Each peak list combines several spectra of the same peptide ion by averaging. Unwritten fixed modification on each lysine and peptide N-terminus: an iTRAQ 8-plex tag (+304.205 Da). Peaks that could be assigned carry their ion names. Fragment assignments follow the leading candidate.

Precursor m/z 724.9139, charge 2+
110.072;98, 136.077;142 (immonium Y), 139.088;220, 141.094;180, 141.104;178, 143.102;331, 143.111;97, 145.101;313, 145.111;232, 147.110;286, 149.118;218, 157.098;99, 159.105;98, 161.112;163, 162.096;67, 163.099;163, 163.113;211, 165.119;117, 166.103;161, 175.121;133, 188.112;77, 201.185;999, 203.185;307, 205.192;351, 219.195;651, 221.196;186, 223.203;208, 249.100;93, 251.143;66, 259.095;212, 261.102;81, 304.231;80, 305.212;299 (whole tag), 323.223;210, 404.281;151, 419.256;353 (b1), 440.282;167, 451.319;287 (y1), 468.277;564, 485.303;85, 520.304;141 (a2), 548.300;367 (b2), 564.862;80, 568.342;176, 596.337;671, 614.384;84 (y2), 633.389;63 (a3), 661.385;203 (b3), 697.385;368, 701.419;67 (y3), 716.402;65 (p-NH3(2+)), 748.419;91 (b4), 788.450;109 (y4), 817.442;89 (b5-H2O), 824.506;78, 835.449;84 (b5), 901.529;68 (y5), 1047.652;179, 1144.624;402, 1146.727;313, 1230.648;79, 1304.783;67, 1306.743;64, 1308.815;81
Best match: NELSSYK, probability 0.99
Elemental formula: C50[13C]14H105N15[15N]2O20
Theoretical neutral mass: 1447.8132 Da
Share of listed intensity explained: 19%
Bonds covered: 6 of 6
Species: Escherichia coli
Stretches of unproven order: none

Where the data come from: Species of origin: Escherichia coli. The fragments were produced by HCD.